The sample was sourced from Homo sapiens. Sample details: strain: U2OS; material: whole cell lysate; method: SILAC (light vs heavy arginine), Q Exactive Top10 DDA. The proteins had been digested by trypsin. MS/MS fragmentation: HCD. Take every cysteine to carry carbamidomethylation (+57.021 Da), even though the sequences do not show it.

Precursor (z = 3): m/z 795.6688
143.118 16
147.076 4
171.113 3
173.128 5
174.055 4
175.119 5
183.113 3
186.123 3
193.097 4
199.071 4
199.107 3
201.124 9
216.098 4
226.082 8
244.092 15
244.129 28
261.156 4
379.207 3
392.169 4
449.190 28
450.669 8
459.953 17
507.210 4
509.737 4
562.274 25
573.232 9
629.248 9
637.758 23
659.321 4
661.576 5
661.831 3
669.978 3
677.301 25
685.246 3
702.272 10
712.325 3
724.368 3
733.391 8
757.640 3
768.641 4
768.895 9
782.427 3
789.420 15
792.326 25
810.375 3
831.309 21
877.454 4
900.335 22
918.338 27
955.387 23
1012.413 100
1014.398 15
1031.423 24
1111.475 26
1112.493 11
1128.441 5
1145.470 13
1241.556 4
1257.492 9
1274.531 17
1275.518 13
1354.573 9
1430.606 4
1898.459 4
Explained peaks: 1012.413 y9, 449.190 y4, 918.338 b7, 1111.475 y10, 562.274 y5, 677.301 y6, 792.326 y7, 1031.423 b8, 955.387 y8, 637.758 b10++, 900.335 b7-H2O, 831.309 b6, 143.118 int(IG-CO), 1014.398 b8-NH3, 244.092 int(NE), 1145.470 b9, 702.272 b5, 1354.573 y12, 1257.492 b10-NH3, 201.124 int(SL), 629.248 b10-NH3++, 450.669 b7-H2O++, 226.082 int(NE-H2O), 173.128 int(SL-CO), 1128.441 b9-NH3, 175.119 y1, 507.210 b8-H2O++, 392.169 y3, 216.098 int(NE-CO), 1430.606 b12, 183.113 int(SL-H2O), 171.113 int(IG), 685.246 b5-NH3
Peptide: (+43.01)-REDEEESLNEVGYDDIGGCR (prob. 99%)
Molecular formula: C94H145N29O42S
Error: +1.0 ppm
Explained intensity: 72%
Bonds covered: 14 of 19
Protein: Transitional endoplasmic reticulum ATPase (VCP, P55072)
Species: Homo sapiens
Precursor neutral mass: 2383.985 Da
Order not shown by the fragments: R1-E5, G18-C19